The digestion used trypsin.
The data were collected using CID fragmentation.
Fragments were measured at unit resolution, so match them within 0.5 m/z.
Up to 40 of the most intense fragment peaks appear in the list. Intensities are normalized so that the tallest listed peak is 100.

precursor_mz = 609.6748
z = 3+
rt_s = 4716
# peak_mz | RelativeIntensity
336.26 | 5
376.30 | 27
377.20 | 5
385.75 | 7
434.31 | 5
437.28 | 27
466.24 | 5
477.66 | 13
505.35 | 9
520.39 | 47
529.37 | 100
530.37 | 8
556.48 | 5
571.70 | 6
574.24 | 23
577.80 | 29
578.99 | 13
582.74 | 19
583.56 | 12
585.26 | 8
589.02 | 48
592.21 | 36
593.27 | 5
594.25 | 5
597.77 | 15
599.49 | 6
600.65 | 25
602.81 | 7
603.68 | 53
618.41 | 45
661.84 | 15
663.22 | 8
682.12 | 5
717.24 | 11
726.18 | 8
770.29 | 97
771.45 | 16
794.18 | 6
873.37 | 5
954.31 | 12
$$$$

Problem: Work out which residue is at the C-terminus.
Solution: K, lysine.

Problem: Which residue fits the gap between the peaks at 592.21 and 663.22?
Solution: Gap 71.01: alanine (A), residue mass 71.04.

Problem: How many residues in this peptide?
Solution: The peptide is 13 residues long.

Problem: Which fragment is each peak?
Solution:
mz,ion
376.30,y1
377.20,y1 13C
434.31,b6++
437.28,y6++
477.66,b7++
505.35,y2
520.39,y8-H2O++
529.37,y8++
582.74,b9++
592.21,y3
593.27,y3 13C
603.68,prec-H2O+++
618.41,b10++
661.84,b11++
663.22,y4
717.24,b12-H2O++
726.18,b12++
770.29,b5
771.45,b5 13C
873.37,y6
954.31,b7

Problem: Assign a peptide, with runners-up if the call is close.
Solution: (tmt)-C(cam)SPPVPSPLASEK(tmt)
ID confidence: 99%